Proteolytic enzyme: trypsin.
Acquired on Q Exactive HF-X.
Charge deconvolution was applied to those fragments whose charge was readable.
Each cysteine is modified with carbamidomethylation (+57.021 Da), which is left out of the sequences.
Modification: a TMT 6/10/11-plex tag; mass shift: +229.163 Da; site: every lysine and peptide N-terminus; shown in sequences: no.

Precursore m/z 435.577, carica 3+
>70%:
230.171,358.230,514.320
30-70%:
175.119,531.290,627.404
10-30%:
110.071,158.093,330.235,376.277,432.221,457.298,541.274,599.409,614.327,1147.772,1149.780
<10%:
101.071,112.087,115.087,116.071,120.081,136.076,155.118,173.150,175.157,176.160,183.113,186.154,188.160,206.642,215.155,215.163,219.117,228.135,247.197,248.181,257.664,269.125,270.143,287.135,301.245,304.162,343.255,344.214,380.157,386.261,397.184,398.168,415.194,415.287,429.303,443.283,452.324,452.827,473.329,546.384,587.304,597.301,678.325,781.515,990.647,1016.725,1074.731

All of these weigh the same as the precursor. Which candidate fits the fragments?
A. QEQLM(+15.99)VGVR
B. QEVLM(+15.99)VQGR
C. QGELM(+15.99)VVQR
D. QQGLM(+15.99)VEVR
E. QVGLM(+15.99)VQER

E = QVGLM(+15.99)VQER. A count of matched b and y ions gives 2 for A, 2 for B, 2 for C, 2 for D and 9 for E.

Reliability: 0.99
Peaks accounted for: y1 = 175.12, y2 = 304.16, y3 = 432.22, y4 = 531.29, y5 = 678.33, b1 = 358.23, b2 = 457.30, b3 = 514.32, b4 = 627.40, y1-NH3 = 158.09, y2-NH3 = 287.14, y3-NH3 = 415.19, y5-CH4SO = 614.33, a1 = 330.24, a2 = 429.30, a4 = 599.41, int VQ = 228.14, immonium Q = 101.07, immonium R-NH3 = 112.09, intact tag = 230.17